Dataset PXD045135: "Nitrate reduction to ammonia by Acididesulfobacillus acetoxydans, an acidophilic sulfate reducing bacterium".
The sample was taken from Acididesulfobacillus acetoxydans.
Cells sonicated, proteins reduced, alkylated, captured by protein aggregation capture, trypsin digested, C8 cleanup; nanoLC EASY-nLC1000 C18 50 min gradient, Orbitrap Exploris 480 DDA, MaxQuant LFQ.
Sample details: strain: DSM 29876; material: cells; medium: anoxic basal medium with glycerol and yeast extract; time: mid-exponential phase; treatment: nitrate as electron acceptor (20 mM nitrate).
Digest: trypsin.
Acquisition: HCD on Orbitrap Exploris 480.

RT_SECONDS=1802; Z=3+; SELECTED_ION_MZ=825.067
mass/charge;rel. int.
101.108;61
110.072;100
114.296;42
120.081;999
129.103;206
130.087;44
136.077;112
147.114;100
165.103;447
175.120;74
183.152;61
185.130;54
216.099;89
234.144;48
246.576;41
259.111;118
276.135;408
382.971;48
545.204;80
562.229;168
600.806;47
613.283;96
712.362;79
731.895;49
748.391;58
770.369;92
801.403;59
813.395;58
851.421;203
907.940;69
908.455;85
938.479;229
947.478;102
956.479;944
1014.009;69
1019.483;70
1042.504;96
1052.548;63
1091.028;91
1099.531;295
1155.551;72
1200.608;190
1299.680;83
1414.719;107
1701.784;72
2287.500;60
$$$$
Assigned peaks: y1 at 147.11, y2 at 234.14, y7 at 851.42, y8 at 938.48, y10 at 1200.61, y10^2 at 600.81, y11 at 1299.68, y12 at 1414.72, y15 at 1701.78, y16^2 at 907.94, y17^2 at 956.48, y18^2 at 1014.01, y19^2 at 1042.50, y20^2 at 1099.53, b2 at 276.14, b5 at 562.23, y1-H2O at 129.10, y1-NH3 at 130.09, y17-H2O^2 at 947.48, y20-NH3^2 at 1091.03, b2-NH3 at 259.11, b5-NH3 at 545.20, internal PLTADD at 613.28, imm. K at 101.11, imm. F at 120.08, imm. Y at 136.08
Match: FQNGDPLTADDVVYSFNREASK, near certain, 99%
Modified residues: none; Formula: C108H161N29O38; Bond coverage: 13 of 21; Measured neutral mass: 2472.179 Da; Residues the ladder does not order: F1-Q2, T8-D10, V13-Y14, F16-A20